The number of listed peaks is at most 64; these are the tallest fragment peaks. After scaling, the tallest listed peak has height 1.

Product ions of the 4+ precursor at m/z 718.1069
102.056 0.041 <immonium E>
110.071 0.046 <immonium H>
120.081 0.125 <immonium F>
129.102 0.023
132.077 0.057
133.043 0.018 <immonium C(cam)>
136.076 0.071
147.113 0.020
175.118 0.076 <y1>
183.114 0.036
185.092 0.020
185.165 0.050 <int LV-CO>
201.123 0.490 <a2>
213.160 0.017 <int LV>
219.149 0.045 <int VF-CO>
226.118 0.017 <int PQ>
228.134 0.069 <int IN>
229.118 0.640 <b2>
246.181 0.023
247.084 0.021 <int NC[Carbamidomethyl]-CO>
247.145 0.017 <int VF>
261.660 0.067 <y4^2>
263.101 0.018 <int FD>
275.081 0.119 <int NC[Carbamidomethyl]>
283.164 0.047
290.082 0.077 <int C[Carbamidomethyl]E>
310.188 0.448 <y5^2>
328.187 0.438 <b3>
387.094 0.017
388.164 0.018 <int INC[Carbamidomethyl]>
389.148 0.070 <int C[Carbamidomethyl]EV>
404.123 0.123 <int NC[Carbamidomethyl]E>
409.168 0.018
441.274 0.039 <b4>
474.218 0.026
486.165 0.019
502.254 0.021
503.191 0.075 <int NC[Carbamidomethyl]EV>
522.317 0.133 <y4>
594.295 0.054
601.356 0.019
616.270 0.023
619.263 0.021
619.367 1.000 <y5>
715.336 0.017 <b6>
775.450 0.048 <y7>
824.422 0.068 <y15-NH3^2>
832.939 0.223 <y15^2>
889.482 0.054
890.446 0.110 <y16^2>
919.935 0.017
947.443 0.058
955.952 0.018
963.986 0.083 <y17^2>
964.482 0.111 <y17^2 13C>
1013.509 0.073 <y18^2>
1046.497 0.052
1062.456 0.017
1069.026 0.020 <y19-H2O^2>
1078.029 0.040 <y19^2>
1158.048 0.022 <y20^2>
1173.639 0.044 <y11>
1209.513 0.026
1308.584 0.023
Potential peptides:
1. DLVINC[Carbamidomethyl]EVFDPQEHGNINGVPPHLR (99%)
PTMs: carbamidomethylation on C6
Precursor mass error: +0.3 ppm
Share of listed intensity explained: 87%
Observed mass: 2868.398 Da
Order not fixed by the main ion series: D1-L2, P11-H14, G15-N18, G19-V20, P22-L24

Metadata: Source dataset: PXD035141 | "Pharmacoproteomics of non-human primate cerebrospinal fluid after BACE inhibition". Sample species: Macaca mulatta. Sample conditions: material: cerebrospinal fluid. Proteins were subjected to digestion with trypsin. How were the spectra acquired? On Q Exactive, using HCD.